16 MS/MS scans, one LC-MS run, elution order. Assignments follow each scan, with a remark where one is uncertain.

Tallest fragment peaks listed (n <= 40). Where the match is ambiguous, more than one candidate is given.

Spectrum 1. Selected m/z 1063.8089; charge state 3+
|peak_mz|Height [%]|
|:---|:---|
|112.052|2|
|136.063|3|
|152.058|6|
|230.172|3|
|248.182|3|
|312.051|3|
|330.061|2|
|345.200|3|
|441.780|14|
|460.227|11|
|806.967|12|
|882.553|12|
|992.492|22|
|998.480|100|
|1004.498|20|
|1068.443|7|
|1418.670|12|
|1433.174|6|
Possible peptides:
  [TMT6plex]-DDS[Phospho]HSAEDS[Phospho]EDEK[TMT6plex]EDHK[TMT6plex]NVR 45%
  [TMT6plex]-DDSHS[Phospho]AEDS[Phospho]EDEK[TMT6plex]EDHK[TMT6plex]NVR 40%
Peak annotations under the best match:
- 882.553: y5
- 441.780: y5^2
- 806.967: y9^2
- 345.200: b1
- 460.227: b2
- 1068.443: b8-H3PO4
- 230.172: tag ion

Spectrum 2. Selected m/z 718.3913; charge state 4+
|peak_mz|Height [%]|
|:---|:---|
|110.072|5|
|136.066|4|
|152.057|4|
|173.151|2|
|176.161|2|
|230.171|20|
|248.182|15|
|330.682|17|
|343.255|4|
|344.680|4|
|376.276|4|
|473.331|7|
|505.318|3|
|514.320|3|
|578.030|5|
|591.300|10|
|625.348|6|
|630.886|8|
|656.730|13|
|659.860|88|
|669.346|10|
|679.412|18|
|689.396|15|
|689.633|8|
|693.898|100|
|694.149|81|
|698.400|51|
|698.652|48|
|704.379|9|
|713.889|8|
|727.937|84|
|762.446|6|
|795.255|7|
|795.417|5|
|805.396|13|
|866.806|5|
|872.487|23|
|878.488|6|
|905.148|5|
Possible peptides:
  [TMT6plex]-LSMEDSK[TMT6plex]S[Phospho]PPPK[TMT6plex]ATEEK[TMT6plex] 99%
Peak annotations:
- 376.276: y1
- 505.318: y2
- 630.886: y7^2
- 679.412: y8^2
- 727.937: y9^2
- 689.396: y12^3
- 343.255: b1
- 805.396: b5
- 625.348: b7^2
- 762.446: y10-H3PO4^2
- 659.860: b8-H3PO4^2
- 693.898: precursor-H3PO4^4
- 713.889: precursor-H2O^4
- 230.171: tag ion
- 694.149: precursor-H3PO4^4+i

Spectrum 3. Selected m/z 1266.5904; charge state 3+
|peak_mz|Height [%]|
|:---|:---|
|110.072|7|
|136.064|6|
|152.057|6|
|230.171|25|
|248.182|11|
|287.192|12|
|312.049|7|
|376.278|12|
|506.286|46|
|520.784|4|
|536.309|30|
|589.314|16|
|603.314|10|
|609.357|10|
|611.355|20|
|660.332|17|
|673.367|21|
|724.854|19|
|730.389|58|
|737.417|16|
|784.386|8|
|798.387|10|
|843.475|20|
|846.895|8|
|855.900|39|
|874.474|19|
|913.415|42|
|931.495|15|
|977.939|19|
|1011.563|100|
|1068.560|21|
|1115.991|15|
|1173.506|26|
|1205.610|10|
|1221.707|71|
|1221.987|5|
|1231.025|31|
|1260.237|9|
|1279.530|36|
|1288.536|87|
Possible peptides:
  [+229.1629]-GPPQQHGHHNEFDDEFEDDDPLPAIGHC[+58.0055]K[+229.1629] 90%
Peak annotations:
- 376.278: y1
- 784.386: y12^2
- 287.192: b1
- 609.357: b4
- 737.417: b5
- 874.474: b6
- 931.495: b7
- 1068.560: b8
- 1205.610: b9
- 603.314: b9^2
- 660.332: b10^2
- 724.854: b11^2
- 798.387: b12^2
- 855.900: b13^2
- 913.415: b14^2
- 977.939: b15^2
- 1115.991: b17^2
- 1173.506: b18^2
- 1231.025: b19^2
- 1288.536: b20^2
- 846.895: b13-H2O^2
- 1279.530: b20-H2O^2
- 110.072: immonium H
- 230.171: tag ion

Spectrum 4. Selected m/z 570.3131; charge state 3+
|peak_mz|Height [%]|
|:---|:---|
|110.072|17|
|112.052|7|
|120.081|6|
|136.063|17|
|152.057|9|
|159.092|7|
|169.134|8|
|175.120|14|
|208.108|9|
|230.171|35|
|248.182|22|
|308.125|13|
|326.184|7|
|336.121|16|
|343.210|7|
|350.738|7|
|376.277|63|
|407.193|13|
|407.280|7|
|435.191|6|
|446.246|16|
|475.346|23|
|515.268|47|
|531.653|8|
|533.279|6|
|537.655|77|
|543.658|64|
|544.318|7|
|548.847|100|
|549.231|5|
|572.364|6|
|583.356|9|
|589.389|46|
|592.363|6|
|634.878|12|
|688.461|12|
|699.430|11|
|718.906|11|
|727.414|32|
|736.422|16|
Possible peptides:
  [TMT6plex]-TDS[Phospho]PWIK[TMT6plex]PAR 99%
Peak annotations:
- 175.120: y1
- 343.210: y3
- 350.738: y4^2
- 407.280: y5^2
- 548.847: y7^2
- 446.246: b2
- 326.184: y3-NH3
- 583.356: y8-H3PO4^2
- 515.268: b3-H3PO4
- 634.878: b7-H3PO4^2
- 537.655: precursor-H3PO4^3
- 159.092: immonium W
- 230.171: tag ion

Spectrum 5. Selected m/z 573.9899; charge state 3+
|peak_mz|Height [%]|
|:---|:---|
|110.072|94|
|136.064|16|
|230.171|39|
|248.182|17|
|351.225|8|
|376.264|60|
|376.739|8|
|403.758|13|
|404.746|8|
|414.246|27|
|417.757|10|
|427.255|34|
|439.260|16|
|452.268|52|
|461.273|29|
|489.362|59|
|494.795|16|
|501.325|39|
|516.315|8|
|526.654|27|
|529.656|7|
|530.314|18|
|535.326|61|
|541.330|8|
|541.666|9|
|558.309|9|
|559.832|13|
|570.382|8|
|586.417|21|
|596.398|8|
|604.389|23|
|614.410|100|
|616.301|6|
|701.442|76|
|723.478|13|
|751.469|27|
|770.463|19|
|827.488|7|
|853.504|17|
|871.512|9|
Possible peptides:
  [TMT6plex]-IGTLHTS[Phospho]PDLK[TMT6plex] 90%
  [TMT6plex]-IGTLHT[Phospho]SPDLK[TMT6plex] 10%
Peak annotations under the best match:
- 489.362: y2
- 604.389: y3
- 701.442: y4
- 351.225: y4^2
- 501.325: b3
- 614.410: b4
- 751.469: b5
- 616.301: b9^2
- 770.463: y5-H3PO4
- 871.512: y6-H3PO4
- 596.398: b4-H2O
- 417.757: b6-H2O^2
- 461.273: b7-H3PO4^2
- 586.417: a4
- 723.478: a5
- 541.330: precursor-H3PO4^3
- 110.072: immonium H
- 230.171: tag ion
- 541.666: precursor-H3PO4^3+i

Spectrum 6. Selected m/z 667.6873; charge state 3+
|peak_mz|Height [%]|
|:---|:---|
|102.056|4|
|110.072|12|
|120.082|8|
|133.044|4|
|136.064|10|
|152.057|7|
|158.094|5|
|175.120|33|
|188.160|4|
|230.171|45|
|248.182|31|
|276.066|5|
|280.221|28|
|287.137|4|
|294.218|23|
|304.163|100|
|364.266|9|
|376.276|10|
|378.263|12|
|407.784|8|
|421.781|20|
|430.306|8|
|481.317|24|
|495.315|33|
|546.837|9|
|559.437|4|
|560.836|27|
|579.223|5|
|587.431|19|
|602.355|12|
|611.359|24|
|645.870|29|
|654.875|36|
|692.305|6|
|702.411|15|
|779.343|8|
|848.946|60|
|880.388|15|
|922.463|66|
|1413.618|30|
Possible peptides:
  [+229.1629]-K[+229.1629]PASFMTSIC[+58.0055]DER 90%
Peak annotations:
- 175.120: y1
- 304.163: y2
- 587.431: b1
- 294.218: b1^2
- 378.263: b3^2
- 421.781: b4^2
- 495.315: b5^2
- 560.836: b6^2
- 611.359: b7^2
- 654.875: b8^2
- 158.094: y1-NH3
- 287.137: y2-NH3
- 602.355: b7-H2O^2
- 645.870: b8-H2O^2
- 702.411: b9-H2O^2
- 559.437: a1
- 102.056: immonium E
- 120.082: immonium F
- 230.171: tag ion

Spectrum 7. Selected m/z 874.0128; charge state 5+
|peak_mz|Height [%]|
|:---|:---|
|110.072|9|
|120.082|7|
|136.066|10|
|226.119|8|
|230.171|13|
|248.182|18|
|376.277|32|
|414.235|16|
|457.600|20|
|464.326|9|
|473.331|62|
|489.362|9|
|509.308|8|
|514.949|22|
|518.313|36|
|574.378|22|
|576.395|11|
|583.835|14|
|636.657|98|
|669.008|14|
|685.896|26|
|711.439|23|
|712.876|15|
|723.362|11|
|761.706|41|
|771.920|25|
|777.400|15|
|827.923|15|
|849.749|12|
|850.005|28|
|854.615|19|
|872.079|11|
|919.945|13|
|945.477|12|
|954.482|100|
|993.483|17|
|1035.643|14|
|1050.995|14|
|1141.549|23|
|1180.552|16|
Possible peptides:
  [TMT6plex]-TRQPDAK[TMT6plex]DGDSYDPYDFS[Phospho]DTEEEMPQVHTPK[TMT6plex] 80%
  [TMT6plex]-TRQPDAK[TMT6plex]DGDSYDPYDFSDT[Phospho]EEEMPQVHTPK[TMT6plex] 10%
Peak annotations under the best match:
- 376.277: y1
- 473.331: y2
- 574.378: y3
- 711.439: y4
- 518.313: y7^2
- 583.835: y8^2
- 712.876: y10^2
- 777.400: y11^2
- 827.923: y12^2
- 414.235: b5^2
- 685.896: b8^2
- 457.600: b8^3
- 771.920: b10^2
- 514.949: b10^3
- 954.482: b13^2
- 636.657: b13^3
- 669.008: b14^3
- 723.362: b15^3
- 761.706: b16^3
- 509.308: y7-H2O^2
- 919.945: y14-H3PO4^2
- 993.483: y15-H3PO4^2
- 1050.995: y16-H3PO4^2
- 945.477: b13-H2O^2
- 226.119: int(QP)
- 110.072: immonium H
- 120.082: immonium F
- 230.171: tag ion

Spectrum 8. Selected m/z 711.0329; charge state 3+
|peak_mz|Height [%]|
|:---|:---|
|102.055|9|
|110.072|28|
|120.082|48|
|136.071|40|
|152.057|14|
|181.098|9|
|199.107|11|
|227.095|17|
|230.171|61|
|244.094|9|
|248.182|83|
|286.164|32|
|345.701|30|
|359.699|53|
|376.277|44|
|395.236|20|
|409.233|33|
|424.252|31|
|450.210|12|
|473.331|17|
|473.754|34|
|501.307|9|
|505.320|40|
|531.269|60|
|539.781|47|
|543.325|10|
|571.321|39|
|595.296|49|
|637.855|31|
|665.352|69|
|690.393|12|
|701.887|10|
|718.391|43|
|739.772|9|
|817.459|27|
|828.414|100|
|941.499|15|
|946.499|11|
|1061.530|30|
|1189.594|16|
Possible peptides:
  [+229.1629]-GHFFVEDQIYC[+58.0055]EK[+229.1629] 90%
Peak annotations:
- 376.277: y1
- 505.320: y2
- 424.252: b2
- 571.321: b3
- 286.164: b3^2
- 718.391: b4
- 359.699: b4^2
- 817.459: b5
- 409.233: b5^2
- 946.499: b6
- 473.754: b6^2
- 1061.530: b7
- 531.269: b7^2
- 1189.594: b8
- 595.296: b8^2
- 543.325: a3
- 690.393: a4
- 244.094: int(DQ)
- 102.055: immonium E
- 110.072: immonium H
- 120.082: immonium F
- 230.171: tag ion

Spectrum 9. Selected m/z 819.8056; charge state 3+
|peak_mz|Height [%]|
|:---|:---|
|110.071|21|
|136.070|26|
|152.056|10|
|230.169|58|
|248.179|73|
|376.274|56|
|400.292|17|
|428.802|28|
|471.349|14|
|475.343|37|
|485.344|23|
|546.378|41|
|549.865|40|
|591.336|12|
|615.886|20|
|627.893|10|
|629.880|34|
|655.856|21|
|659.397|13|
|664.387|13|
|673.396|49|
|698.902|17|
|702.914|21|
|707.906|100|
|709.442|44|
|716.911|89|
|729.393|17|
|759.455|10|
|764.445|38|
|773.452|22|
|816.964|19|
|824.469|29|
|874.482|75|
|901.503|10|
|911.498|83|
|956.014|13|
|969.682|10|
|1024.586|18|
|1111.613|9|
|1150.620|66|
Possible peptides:
  [+229.1629]-K[+229.1629]VIGIEC[+58.0055]SSISDYAVK[+229.1629] 90%
Peak annotations:
- 376.274: y1
- 475.343: y2
- 546.378: y3
- 709.442: y4
- 824.469: y5
- 911.498: y6
- 1024.586: y7
- 1111.613: y8
- 400.292: b3^2
- 428.802: b4^2
- 969.682: b5
- 485.344: b5^2
- 549.865: b6^2
- 230.169: tag ion

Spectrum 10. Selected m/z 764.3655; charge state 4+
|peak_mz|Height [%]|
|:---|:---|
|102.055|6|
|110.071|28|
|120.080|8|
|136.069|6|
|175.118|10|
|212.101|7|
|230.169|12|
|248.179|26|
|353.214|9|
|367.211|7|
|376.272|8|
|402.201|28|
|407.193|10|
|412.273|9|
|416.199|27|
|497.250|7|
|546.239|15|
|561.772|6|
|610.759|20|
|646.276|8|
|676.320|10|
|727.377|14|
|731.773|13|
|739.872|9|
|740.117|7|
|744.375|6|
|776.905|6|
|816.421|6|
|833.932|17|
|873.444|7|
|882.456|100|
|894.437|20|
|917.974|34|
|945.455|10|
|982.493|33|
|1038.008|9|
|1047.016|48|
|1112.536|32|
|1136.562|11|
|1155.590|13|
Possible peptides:
  [TMT6plex]-S[Phospho]LPSHMEEAPNVFQLYQRPTSASR 85%
Peak annotations:
- 175.118: y1
- 727.377: y12^2
- 776.905: y13^2
- 833.932: y14^2
- 882.456: y15^2
- 917.974: y16^2
- 982.493: y17^2
- 1047.016: y18^2
- 1112.536: y19^2
- 416.199: b5^2
- 546.239: b7^2
- 610.759: b8^2
- 646.276: b9^2
- 402.201: y4-H2O
- 873.444: y15-H2O^2
- 1038.008: y18-H2O^2
- 412.273: b2-H3PO4
- 676.320: b4-H2O
- 367.211: b5-H3PO4^2
- 407.193: b5-H2O^2
- 497.250: b7-H3PO4^2
- 561.772: b8-H3PO4^2
- 739.872: precursor-H3PO4^4
- 212.101: int(PN)
- 102.055: immonium E
- 110.071: immonium H
- 120.080: immonium F
- 230.169: tag ion
- 740.117: precursor-H3PO4^4+i

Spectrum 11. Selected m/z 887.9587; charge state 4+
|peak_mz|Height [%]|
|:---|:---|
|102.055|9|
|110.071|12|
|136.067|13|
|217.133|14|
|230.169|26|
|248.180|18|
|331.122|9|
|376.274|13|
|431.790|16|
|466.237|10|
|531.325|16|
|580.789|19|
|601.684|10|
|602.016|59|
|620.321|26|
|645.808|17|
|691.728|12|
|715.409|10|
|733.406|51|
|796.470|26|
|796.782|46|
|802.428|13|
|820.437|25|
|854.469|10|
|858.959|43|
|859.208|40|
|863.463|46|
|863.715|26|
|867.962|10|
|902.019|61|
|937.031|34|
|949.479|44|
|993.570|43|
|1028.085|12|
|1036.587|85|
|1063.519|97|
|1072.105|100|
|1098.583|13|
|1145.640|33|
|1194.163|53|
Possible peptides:
  [TMT6plex]-EGFGLSENPFASLS[Phospho]PDEQK[TMT6plex]DEK[TMT6plex]K[TMT6plex] 98%
Peak annotations:
- 376.274: y1
- 431.790: y3^2
- 531.325: y7^3
- 602.016: y9^3
- 620.321: b4
- 733.406: b5
- 820.437: b6
- 949.479: b7
- 1063.519: b8
- 937.031: y10-H3PO4^2
- 993.570: y11-H3PO4^2
- 802.428: b6-H2O
- 863.463: precursor-H3PO4^4
- 331.122: int(SEN)
- 102.055: immonium E
- 230.169: tag ion
- 863.715: precursor-H3PO4^4+i

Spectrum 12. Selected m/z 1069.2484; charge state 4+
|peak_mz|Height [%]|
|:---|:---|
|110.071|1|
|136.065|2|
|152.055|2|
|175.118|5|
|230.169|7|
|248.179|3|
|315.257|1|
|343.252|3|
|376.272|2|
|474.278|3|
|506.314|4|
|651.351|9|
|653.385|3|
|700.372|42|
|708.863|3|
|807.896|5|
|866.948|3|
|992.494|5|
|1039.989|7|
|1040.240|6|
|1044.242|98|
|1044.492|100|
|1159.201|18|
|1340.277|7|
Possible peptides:
  [+229.1629]-LYFHSDTC[+58.0055]LPLRPQEMEVDS[+79.9663]EDEK[+229.1629]DPEWLR 85%
Peak annotations:
- 175.118: y1
- 474.278: y3
- 700.372: y5
- 651.351: y8^2
- 708.863: y9^2
- 343.252: b1
- 506.314: b2
- 653.385: b3
- 992.494: b6
- 807.896: y11-H3PO4^2
- 315.257: a1
- 110.071: immonium H
- 230.169: tag ion

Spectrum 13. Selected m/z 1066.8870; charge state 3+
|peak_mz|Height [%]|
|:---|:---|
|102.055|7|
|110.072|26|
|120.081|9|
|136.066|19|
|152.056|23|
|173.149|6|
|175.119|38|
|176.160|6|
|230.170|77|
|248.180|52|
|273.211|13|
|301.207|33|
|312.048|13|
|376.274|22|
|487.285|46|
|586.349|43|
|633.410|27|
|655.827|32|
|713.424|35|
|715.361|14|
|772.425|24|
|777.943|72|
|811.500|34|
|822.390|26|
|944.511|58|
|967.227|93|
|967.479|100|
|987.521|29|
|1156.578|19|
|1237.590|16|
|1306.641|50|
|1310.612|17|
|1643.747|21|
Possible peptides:
  [+229.1629]-AWVWNTHADFADEC[+58.0055]PK[+229.1629]PELLAIR 90%
Peak annotations:
- 175.119: y1
- 811.500: y7
- 633.410: y9^2
- 301.207: b1
- 487.285: b2
- 586.349: b3
- 772.425: b4
- 987.521: b6
- 655.827: b9^2
- 822.390: b12^2
- 273.211: a1
- 102.055: immonium E
- 110.072: immonium H
- 120.081: immonium F
- 230.170: tag ion

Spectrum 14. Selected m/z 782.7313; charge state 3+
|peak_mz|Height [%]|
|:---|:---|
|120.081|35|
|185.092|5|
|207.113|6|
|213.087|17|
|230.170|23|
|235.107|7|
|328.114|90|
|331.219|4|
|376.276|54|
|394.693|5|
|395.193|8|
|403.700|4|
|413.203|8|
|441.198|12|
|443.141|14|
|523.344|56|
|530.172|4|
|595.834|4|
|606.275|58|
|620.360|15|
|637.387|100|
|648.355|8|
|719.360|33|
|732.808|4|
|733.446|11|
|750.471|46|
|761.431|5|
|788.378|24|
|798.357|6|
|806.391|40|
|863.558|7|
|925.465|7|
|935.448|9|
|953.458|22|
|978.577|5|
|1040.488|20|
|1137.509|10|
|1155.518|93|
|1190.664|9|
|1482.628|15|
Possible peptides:
  [+229.1629]-TC[+58.0055]DISFSDPDDLLNFK[+229.1629] 90%
Peak annotations:
- 376.276: y1
- 523.344: y2
- 637.387: y3
- 750.471: y4
- 863.558: y5
- 978.577: y6
- 1190.664: y8
- 595.834: y8^2
- 331.219: b1
- 620.360: y3-NH3
- 733.446: y4-NH3
- 328.114: int(DPD)
- 441.198: int(PDDL)
- 443.141: int(DPDD)
- 120.081: immonium F
- 230.170: tag ion

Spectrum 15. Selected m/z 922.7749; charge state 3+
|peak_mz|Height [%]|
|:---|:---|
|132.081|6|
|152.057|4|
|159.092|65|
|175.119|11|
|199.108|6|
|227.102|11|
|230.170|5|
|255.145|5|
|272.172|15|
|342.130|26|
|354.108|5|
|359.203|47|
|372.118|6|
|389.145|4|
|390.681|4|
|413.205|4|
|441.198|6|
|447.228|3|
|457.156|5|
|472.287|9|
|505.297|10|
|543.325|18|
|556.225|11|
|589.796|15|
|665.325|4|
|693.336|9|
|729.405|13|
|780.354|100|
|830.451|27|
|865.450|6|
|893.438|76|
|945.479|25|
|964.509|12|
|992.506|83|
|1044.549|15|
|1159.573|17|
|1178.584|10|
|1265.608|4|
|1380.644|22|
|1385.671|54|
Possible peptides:
  [+229.1629]-GAFC[+58.0055]DLVWSDPEDVDTWAISPR 90%
Peak annotations:
- 175.119: y1
- 272.172: y2
- 359.203: y3
- 472.287: y4
- 543.325: y5
- 729.405: y6
- 830.451: y7
- 945.479: y8
- 1044.549: y9
- 1159.573: y10
- 1385.671: y12
- 693.336: y12^2
- 505.297: b3
- 255.145: y2-NH3
- 199.108: int(PE-CO)
- 227.102: int(PE)
- 342.130: int(DPE)
- 389.145: int(WSD)
- 441.198: int(PEDV)
- 457.156: int(DPED)
- 556.225: int(PEDVD)
- 159.092: immonium W
- 230.170: tag ion

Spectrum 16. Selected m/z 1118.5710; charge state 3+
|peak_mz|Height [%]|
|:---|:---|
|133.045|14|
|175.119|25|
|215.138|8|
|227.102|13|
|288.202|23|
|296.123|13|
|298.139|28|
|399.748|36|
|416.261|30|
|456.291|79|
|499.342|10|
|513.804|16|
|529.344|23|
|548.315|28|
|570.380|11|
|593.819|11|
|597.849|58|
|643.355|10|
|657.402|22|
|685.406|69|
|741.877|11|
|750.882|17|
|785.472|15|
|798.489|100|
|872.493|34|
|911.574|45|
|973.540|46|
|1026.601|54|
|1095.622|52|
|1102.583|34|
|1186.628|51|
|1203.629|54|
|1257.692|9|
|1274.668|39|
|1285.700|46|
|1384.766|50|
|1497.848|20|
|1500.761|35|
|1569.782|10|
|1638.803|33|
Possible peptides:
  [+229.1629]-LGVADIIDC[+58.0055]VVLTSS[+79.9663]PEATETSQQLQLR 80%
  [+229.1629]-LGVADIIDC[+58.0055]VVLTS[+79.9663]SPEATETSQQLQLR 10%
Peak annotations under the best match:
- 175.119: y1
- 288.202: y2
- 416.261: y3
- 529.344: y4
- 657.402: y5
- 872.493: y7
- 973.540: y8
- 1102.583: y9
- 1203.629: y10
- 1274.668: y11
- 1500.761: y13
- 750.882: y13^2
- 499.342: b3
- 570.380: b4
- 685.406: b5
- 798.489: b6
- 911.574: b7
- 1026.601: b8
- 741.877: y13-H2O^2
- 1569.782: y14-H3PO4
- 215.138: int(LT)
- 227.102: int(PE)
- 298.139: int(PEA)

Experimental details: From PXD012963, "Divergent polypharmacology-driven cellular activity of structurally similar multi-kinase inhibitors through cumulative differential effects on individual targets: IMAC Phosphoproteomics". Sample origin: Homo sapiens. Experimental condition: strain: NCI-H1155; material: cells; health: lung cancer cell line; dose: 1 µM; time: 3 h; extract: IMAC phosphopeptide enrichment; tmt channels: DMSO vehicle, foretinib, cabozantinib (duplicates each). enzyme=trypsin. Instrument for these spectra: Q Exactive.